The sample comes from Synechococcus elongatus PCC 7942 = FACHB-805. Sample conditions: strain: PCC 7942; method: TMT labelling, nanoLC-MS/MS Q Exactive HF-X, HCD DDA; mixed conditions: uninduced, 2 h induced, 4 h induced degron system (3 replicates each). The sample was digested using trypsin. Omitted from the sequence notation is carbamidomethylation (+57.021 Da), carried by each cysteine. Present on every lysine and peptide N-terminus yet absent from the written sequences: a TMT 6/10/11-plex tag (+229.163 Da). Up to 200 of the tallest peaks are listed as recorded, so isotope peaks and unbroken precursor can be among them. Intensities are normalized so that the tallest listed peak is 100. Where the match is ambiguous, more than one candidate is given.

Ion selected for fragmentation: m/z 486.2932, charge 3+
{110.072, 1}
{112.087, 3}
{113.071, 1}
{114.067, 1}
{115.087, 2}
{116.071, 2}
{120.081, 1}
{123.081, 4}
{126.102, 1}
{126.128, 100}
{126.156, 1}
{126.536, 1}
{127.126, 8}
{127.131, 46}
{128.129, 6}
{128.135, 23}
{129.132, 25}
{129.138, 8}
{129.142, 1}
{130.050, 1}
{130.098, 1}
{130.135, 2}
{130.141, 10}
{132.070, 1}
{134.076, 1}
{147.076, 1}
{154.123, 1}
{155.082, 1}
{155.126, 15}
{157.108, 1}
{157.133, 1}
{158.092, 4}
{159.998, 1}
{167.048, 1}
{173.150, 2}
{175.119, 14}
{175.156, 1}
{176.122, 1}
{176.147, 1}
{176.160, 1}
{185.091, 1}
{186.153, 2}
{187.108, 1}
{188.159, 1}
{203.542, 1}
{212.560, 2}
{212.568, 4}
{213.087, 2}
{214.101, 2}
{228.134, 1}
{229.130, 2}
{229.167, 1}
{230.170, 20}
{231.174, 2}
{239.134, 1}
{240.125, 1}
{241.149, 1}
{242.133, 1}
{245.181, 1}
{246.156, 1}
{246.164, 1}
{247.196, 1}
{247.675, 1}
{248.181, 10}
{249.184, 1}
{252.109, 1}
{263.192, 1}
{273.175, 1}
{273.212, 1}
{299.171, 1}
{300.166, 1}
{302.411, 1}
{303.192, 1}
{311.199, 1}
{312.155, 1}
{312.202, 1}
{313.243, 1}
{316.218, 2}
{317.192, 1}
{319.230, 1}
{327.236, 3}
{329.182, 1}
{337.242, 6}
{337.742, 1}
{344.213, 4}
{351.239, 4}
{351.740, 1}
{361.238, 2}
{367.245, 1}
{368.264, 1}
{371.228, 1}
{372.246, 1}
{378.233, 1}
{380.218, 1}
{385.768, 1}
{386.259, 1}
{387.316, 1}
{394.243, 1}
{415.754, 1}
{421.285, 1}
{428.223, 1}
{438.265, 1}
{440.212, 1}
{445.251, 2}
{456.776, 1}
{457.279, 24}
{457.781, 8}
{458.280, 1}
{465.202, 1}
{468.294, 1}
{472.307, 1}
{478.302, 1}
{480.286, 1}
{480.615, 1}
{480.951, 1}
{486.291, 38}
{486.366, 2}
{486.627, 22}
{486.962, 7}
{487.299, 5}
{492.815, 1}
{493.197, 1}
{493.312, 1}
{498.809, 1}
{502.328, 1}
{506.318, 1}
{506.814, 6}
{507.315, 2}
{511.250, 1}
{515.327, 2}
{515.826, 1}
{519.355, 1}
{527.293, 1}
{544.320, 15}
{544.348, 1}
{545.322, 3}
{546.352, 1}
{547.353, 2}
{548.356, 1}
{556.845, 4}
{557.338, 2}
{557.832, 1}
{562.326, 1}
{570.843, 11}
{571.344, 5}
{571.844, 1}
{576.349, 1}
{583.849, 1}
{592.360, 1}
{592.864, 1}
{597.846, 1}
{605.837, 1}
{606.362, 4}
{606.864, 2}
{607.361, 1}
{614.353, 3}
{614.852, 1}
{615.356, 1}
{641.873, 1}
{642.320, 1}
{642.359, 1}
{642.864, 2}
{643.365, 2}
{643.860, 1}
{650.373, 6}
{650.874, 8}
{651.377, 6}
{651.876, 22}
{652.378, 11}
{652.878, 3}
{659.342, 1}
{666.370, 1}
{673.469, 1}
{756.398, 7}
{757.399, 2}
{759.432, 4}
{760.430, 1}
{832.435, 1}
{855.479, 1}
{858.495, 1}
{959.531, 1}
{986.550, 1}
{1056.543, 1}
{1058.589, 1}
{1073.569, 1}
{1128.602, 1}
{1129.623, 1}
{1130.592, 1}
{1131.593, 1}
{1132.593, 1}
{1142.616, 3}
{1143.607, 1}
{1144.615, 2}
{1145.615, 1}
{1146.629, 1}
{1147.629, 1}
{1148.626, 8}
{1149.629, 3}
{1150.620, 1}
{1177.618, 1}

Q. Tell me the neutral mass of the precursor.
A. 1455.858 Da, found by subtracting 1.00728 from the m/z and multiplying the difference by 3.

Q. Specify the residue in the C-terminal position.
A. R = arginine.

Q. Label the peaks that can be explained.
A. y1 (175.119), y2 (246.156), y3 (317.192), y4 (445.251), y5 (544.320), y6 (659.342), y7 (756.398), y8++ (557.338), b1 (344.213), b2++ (351.239), b4++ (457.279), b5++ (506.814), b6++ (570.843), b7++ (606.362), b8++ (641.873), y1-H2O (157.108), y1-NH3 (158.092), y2-NH3 (229.130), y3-NH3 (300.166), y4-NH3 (428.223), y5-NH3 (527.293), y6-NH3 (642.320), b6-NH3++ (562.326), b7-NH3++ (597.846), a1 (316.218), prec-H2O+++ (480.286), prec-NH3+++ (480.615), prec+++ (486.291), internal VQA (299.171), internal PDV (312.155), internal PDVQ (440.212), internal PDVQA (511.250), immonium R-NH3 (112.087), whole tag (230.170), reporter ion (126.128), reporter ion (127.126), reporter ion (127.131), reporter ion (128.129), reporter ion (128.135), reporter ion (129.132), reporter ion (129.138), reporter ion (129.142), reporter ion (130.135), reporter ion (130.141), y1 13C (176.122), whole tag 13C (231.174), b2++ 13C (351.740), b4++ 13C (457.781), b4++ 13C2 (458.280), prec-NH3+++ 13C (480.951), prec+++ 13C (486.627), prec+++ 13C2 (486.962), prec+++ 13C3 (487.299), b5++ 13C (507.315), y5 13C (545.322), b6++ 13C (571.344), b6++ 13C2 (571.844), b7++ 13C (606.864), b7++ 13C2 (607.361), y7 13C (757.399)

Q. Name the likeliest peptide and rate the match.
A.
1. NKPDVQAAR (confidence 0.99)

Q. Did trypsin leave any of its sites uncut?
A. Zero missed sites.

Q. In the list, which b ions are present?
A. b1, b2, b4, b5, b6, b7 and b8.

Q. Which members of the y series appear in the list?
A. y1, y2, y3, y4, y5, y6, y7 and y8.